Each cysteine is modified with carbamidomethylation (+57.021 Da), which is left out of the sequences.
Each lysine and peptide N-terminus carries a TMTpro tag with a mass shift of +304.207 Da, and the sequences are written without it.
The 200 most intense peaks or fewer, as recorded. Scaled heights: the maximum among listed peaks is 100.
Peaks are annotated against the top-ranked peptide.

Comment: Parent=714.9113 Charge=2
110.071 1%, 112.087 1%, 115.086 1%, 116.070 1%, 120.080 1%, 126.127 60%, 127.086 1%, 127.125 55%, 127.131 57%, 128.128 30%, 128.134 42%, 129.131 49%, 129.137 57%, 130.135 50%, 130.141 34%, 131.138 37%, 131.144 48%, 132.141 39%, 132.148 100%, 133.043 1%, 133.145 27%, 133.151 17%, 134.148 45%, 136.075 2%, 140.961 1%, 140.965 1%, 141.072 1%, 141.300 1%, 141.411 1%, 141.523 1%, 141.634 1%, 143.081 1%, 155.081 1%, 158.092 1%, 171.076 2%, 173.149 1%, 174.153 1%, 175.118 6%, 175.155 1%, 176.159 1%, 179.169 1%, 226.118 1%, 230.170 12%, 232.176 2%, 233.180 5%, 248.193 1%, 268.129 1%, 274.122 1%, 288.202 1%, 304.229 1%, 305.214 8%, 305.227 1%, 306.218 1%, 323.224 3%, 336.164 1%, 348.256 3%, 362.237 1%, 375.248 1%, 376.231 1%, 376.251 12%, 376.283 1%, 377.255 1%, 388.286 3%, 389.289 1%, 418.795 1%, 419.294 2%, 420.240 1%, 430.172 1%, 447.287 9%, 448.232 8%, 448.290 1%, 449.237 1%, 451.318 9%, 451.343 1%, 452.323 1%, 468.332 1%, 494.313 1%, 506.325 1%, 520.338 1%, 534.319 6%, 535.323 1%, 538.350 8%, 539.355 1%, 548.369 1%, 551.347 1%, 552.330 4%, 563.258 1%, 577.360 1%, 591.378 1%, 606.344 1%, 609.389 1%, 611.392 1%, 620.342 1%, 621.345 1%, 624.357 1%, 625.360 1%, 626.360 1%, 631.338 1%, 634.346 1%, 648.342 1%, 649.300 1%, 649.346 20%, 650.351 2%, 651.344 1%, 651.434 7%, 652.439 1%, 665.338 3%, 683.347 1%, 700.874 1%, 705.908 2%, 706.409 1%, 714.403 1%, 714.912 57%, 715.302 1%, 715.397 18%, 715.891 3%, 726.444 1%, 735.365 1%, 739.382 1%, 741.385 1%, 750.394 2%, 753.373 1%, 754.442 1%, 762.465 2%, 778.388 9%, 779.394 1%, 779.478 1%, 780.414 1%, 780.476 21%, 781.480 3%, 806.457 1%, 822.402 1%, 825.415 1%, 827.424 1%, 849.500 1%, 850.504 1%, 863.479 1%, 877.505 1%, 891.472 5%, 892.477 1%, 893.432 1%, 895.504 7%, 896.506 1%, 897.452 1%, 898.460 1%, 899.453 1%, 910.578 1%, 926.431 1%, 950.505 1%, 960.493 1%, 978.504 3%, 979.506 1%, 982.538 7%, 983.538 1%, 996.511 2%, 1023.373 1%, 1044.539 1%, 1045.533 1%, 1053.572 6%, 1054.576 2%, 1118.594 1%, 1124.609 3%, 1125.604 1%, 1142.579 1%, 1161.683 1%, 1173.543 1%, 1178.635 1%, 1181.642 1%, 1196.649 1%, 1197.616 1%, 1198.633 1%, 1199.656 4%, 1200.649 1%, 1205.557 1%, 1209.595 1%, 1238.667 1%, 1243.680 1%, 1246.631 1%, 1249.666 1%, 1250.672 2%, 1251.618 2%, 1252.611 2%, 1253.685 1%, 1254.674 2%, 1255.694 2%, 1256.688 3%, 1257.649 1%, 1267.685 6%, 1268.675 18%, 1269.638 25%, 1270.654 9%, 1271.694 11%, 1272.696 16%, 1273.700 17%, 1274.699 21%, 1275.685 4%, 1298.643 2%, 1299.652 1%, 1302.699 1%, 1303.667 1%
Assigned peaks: y1 +K (451.318) | y2 +S (538.350) | y3 +L (651.434) | y4 +E (780.476) | y5 +D (895.504) | y6 +S (982.538) | y7 +A (1053.572) | b1 +A (376.251) | b2 +A (447.287) | b3 +S (534.319) | b4 +D (649.346) | b5 +E (778.388) | b6 +L (891.472) | b7 +S (978.504) | y2-H2O (520.338) | y4-H2O (762.465) | b4-H2O (631.338) | b7-H2O (960.493) | a1 (348.256) | a2 (419.294) | a3 (506.325) | a5 (750.394) | a6 (863.479) | a7 (950.505) | p-H2O^2 (705.908) | p^2 (714.912) | whole tag (305.214) | reporter (126.127) | reporter (127.125) | reporter (127.131) | reporter (128.128) | reporter (128.134) | reporter (129.131) | reporter (129.137) | reporter (130.135) | reporter (130.141) | reporter (131.138) | reporter (131.144) | reporter (132.141) | reporter (132.148) | reporter (133.145) | reporter (133.151) | reporter (134.148) | whole tag isotope (306.218) | b1 isotope (377.255) | b2 isotope (448.290) | y1 isotope (452.323) | b3 isotope (535.323) | y2 isotope (539.355) | b4 isotope (650.351) | y3 isotope (652.439) | p-H2O^2 isotope (706.409) | b5 isotope (779.394) | y4 isotope (781.480) | b6 isotope (892.477) | y5 isotope (896.506) | b7 isotope (979.506) | y6 isotope (983.538) | y7 isotope (1054.576)
Sequence: AASDELSK (99%)
Mods: only the fixed ones
Formula: C49[13C]14H107N11[15N]4O21
Calculated monoisotopic mass: 1427.8117 Da
Precursor mass error: -2.6 ppm
Matched intensity: 77%
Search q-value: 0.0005
Protein: Vinculin (VCL, P18206)
Organism: Homo sapiens
Measured neutral mass: 1427.808 Da
Order not fixed by the main ion series: none

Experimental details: Source organism: Homo sapiens. Proteolysis was carried out with trypsin. Recorded with HCD fragmentation (instrument: Orbitrap Exploris 480).